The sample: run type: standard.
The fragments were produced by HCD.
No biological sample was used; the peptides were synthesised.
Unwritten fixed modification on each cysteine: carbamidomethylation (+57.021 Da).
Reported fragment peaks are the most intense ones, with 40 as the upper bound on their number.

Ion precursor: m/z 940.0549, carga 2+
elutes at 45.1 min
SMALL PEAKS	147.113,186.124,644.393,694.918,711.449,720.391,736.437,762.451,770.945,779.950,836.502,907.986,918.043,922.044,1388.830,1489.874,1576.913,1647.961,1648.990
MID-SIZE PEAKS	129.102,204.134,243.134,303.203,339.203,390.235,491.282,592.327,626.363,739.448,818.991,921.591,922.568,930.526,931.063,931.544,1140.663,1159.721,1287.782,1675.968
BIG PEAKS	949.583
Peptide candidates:
1. LEINRLPLPLQTTSVGK [0.99]
Modified residues: none; Formula: C84H147N23O25; Mass error: +0.7 ppm; Explained intensity: 89%; Cleavages seen: 13 of 16; Precursor neutral mass: 1878.095 Da; Order not shown by the fragments: L1-E2, N4-R5, P9-L10
Fragment matches: 147.113: y1+, 204.134: y2+, 303.203: y3+, 390.235: y4+, 491.282: y5+, 592.327: y6+, 720.391: y7+, 930.526: y9+, 1140.663: y11+, 762.451: y14++, 818.991: y15++, 243.134: b2+, 626.363: b5+, 739.448: b6+, 836.502: b7+, 949.583: b8+, 1159.721: b10+, 1287.782: b11+, 644.393: b11++, 1388.830: b12+, 694.918: b12++, 1489.874: b13+, 1576.913: b14+, 1675.968: b15+, 129.102: y1-H2O+, 186.124: y2-H2O+, 736.437: b13-H2O++, 779.950: b14-H2O++, 711.449: a6+, 921.591: a8+, 931.544: p-NH3++, 339.203: internal-PLQ